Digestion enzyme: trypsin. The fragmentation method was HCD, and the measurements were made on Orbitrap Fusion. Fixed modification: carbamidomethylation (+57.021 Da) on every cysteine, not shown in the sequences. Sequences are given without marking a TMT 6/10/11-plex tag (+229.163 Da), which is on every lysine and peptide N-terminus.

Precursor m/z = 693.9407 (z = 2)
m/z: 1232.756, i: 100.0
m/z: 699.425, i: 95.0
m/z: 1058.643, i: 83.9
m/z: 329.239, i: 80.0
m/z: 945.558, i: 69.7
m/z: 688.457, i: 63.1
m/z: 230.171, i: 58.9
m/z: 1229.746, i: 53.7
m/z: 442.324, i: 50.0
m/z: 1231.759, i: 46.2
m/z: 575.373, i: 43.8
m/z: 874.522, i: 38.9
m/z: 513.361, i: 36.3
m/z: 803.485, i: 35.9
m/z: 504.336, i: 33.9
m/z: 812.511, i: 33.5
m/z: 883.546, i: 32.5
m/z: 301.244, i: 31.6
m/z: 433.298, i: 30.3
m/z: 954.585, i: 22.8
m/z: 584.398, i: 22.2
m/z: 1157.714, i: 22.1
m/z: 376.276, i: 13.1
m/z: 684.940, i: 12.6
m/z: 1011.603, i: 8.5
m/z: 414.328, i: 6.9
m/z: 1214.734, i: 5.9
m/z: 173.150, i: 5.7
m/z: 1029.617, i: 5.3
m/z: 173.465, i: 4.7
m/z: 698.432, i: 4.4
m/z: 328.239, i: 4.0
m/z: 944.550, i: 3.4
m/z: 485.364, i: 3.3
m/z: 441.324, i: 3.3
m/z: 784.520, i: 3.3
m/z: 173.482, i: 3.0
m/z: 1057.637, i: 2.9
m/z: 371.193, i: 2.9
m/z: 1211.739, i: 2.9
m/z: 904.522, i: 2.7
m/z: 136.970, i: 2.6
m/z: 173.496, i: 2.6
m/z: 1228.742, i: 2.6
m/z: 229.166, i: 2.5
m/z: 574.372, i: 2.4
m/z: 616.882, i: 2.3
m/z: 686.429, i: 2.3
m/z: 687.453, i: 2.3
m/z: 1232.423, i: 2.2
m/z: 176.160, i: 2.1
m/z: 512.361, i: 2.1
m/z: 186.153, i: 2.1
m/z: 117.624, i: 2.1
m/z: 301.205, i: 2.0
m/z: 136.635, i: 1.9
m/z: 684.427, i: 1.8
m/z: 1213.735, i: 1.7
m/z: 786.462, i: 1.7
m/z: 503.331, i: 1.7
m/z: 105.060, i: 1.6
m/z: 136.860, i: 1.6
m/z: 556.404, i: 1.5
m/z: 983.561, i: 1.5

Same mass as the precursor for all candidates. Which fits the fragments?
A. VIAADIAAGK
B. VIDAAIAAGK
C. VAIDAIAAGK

Choice A, VIAADIAAGK. Matches among the b and y ions: 18 for A, 14 for B and 14 for C.

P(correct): 99%
Peak assignments: 230.171 whole tag | 301.244 a1 | 329.239 b1 | 371.193 IAAD internal | 376.276 y1 | 414.328 a2 | 433.298 y2 | 442.324 b2 | 485.364 a3 | 504.336 y3 | 513.361 b3 | 556.404 a4 | 575.373 y4 | 584.398 b4 | 684.940 parent-H2O++ | 688.457 y5 | 699.425 b5 | 786.462 y6-NH3 | 803.485 y6 | 812.511 b6 | 874.522 y7 | 883.546 b7 | 945.558 y8 | 954.585 b8 | 1011.603 b9 | 1058.643 y9